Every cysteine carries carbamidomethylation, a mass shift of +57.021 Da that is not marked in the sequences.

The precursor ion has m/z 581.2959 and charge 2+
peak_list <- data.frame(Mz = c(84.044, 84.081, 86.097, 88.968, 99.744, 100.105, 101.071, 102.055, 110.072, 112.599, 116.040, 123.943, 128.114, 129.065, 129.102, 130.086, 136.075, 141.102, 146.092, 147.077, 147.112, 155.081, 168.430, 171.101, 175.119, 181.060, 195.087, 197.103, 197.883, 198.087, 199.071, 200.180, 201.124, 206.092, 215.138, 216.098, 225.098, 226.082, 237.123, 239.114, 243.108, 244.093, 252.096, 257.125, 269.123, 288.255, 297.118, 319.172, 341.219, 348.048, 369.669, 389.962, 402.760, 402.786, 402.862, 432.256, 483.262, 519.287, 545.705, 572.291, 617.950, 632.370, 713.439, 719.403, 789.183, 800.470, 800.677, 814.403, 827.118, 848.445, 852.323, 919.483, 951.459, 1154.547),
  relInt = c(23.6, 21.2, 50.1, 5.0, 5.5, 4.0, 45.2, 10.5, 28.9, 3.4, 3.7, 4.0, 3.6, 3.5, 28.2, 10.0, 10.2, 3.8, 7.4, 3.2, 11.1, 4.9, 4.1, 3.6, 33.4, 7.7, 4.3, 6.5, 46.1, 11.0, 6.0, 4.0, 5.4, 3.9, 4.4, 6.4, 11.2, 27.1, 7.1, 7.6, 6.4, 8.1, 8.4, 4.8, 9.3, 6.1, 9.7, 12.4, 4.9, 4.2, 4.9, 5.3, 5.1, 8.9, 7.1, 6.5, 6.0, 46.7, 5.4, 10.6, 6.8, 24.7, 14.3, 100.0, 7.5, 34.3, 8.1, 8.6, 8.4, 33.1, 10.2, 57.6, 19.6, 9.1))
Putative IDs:
- QNAESLSIGSR (confidence 0.99)
Modifications: none
Calculated mass: 1160.5786 Da
Matched intensity: 51%
Cleavages seen: 8 of 10
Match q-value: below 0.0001
Protein: Putative tubulin-specific chaperone B (Tubulin folding cofactor B) (G4V5V7)
Residues: 151-161
Precursor neutral mass: 1160.577 Da
Stretches of unproven order: Q1-N2, G9-S10
Assignments: 719.403 y7 | 919.483 y9 | 86.097 L/I immonium | 519.287 y5 | 101.071 a1 | 175.119 y1 | 848.445 y8 | 226.082 b2-17 | 632.370 y6 | 84.044 E-18 immonium | 319.172 y3 | 225.098 b2-18 | 572.291 prec-18^2+ | 102.055 E immonium | 297.118 b3-17 | 432.256 y4 | 243.108 b2 | 201.124 internal SL

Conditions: In terms of species, the sample is from Schistosoma mansoni. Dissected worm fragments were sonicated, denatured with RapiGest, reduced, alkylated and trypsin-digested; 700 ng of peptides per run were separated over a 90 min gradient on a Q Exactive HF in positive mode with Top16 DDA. Conditions of this sample: material: esophageal fragment of adult worm; time: adult, 45 days after mouse infection. The protein sample was treated with trypsin for digestion. MS used: Q Exactive HF.